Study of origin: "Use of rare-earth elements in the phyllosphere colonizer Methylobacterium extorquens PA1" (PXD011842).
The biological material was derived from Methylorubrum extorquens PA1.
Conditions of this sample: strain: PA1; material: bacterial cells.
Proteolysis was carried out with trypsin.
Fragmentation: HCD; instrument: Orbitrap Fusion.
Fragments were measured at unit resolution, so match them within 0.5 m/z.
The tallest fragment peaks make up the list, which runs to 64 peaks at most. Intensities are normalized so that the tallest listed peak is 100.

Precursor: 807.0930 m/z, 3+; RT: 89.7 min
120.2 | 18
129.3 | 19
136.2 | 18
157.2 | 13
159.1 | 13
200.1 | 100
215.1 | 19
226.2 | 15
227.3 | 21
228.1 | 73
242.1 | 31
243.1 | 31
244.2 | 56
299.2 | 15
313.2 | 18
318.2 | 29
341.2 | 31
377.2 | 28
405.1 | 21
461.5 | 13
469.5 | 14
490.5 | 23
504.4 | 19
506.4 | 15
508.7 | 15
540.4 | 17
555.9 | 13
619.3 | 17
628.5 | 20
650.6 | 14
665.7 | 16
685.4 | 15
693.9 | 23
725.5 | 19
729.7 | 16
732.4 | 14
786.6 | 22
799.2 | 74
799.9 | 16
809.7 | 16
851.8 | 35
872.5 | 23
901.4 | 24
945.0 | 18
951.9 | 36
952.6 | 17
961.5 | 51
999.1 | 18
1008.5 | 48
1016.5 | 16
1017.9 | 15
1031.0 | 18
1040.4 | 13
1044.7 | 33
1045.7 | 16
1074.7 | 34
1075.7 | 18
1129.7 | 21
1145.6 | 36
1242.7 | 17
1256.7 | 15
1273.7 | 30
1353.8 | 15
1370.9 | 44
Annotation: Imm-F (120.2) | Imm-Y (136.2) | a2 or y1-H2O (157.2) | y2-H2O (228.1) | b3 (242.1) | a4 (377.2) | b4 (405.1) | b6 (619.3) | y13(2+) (665.7) | y7 (725.5) | y15(2+) (729.7) | y17(2+) (851.8) | y8 (872.5) | y18(2+) (901.4) | y19(2+) (951.9) | y20-H2O(2+) (999.1) | y20(2+) (1008.5) | y10 (1044.7) | y10 iso1 (1045.7)
Best match: LAGYLTVEDGAATLTAFTAHAVAR [probable]
Elemental formula: C108H171N29O34
Mass error: +1.2 ppm
Intensity explained: 32%
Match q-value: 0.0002
Order not shown by the fragments: L1-G3, E8-D9, G10-A11, A12-L14, T15-A16, T18-R24